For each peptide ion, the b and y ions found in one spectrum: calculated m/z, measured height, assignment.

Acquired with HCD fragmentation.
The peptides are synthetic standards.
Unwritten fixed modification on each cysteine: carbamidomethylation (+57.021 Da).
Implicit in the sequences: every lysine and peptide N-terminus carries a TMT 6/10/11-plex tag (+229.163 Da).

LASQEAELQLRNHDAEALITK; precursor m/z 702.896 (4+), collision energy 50
  343.2543|0.420 <b1>
  376.2757|0.540 <y1>
  414.2914|0.530 <b2>
  477.3234|1.000 <y2>
  501.3234|0.450 <b3>
  590.4075|0.390 <y3>
  629.3820|0.570 <b4>
  703.4915|0.080 <y4>
  734.9197|0.100 <b11++>
  758.4246|0.570 <b5>
  774.5287|0.040 <y5>
  791.9412|0.120 <b12++>
  805.4648|0.050 <y12++>
  829.4617|0.260 <b6>
  917.9841|0.050 <b14++>
  958.5043|0.300 <b7>
  1018.0239|0.010 <b16++>
  1071.5884|0.070 <b8>
  1199.6470|0.040 <b9>
  1312.7310|0.020 <b10>

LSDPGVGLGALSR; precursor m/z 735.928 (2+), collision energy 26
  175.1190|0.030 <y1>
  343.2543|0.070 <b1>
  430.2863|0.030 <b2>
  545.3132|1.000 <b3>
  673.3992|0.020 <y7>
  798.4559|0.020 <b6>
  926.5418|0.880 <y10>
  968.5614|0.010 <b8>
  1041.5687|0.020 <y11>
  1128.6007|0.050 <y12>

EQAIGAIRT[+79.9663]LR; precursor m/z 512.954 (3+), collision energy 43
  175.1190|0.750 <y1>
  235.1122|0.020 <y3++>
  288.2030|0.320 <y2>
  359.2128|0.350 <b1>
  487.2714|0.920 <b2>
  534.8218|0.070 <b8++>
  558.3085|1.000 <b3>
  671.3926|0.100 <b4>
  728.4140|0.240 <b5>
  799.4511|0.140 <b6>
  912.5352|0.020 <b7>

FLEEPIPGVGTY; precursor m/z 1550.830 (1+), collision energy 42
  182.0812|0.050 <y1>
  283.1288|0.020 <y2>
  377.2386|1.000 <b1>
  490.3227|0.550 <b2>
  593.2930|0.040 <y6>
  619.3653|0.670 <b3>
  748.4079|0.310 <b4>
  845.4606|0.160 <b5>
  958.5447|0.010 <b6>

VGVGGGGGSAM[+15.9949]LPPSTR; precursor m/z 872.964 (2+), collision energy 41
  175.1190|0.480 <y1>
  276.1666|0.170 <y2>
  329.2386|0.760 <b1>
  386.2601|0.930 <b2>
  460.2514|0.130 <y4>
  485.3285|0.390 <b3>
  542.3500|0.210 <b4>
  557.3042|1.000 <y5>
  599.3714|0.070 <b5>
  656.3929|0.080 <b6>
  670.3882|0.220 <y6>
  713.4144|0.090 <b7>
  770.4358|0.140 <b8>
  857.4678|0.250 <b9>
  928.5049|0.500 <b10>
  1075.5404|0.050 <b11>

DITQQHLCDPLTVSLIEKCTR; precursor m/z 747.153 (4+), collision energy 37
  175.1190|0.240 <y1>
  276.1666|0.040 <y2>
  345.1971|0.310 <b1>
  397.2312|0.100 <y4++>
  436.1973|0.050 <y3>
  458.2812|0.310 <b2>
  461.7525|0.030 <y5++>
  476.7561|0.350 <b6++>
  533.2982|0.150 <b7++>
  559.3289|0.370 <b3>
  613.3135|0.050 <b8++>
  618.3526|0.070 <y8++>
  667.8868|0.070 <y9++>
  670.8270|0.240 <b9++>
  687.3875|0.580 <b4>
  718.4106|0.150 <y10++>
  774.9527|0.070 <y11++>
  793.4552|0.160 <y4>
  815.4460|1.000 <b5>
  823.4791|0.570 <y12++>
  843.4436|0.050 <y19+++>
  880.9926|0.070 <y13++>
  922.4977|0.130 <y5>
  952.5049|0.100 <b6>
  961.0079|0.080 <y14++>
  1017.5499|0.090 <y15++>
  1035.5818|0.120 <y6>
  1065.5890|0.060 <b7>
  1148.6659|0.110 <y7>
  1235.6979|0.230 <y8>
  1334.7664|0.120 <y9>
  1435.8140|0.140 <y10>
  1645.9508|0.040 <y12>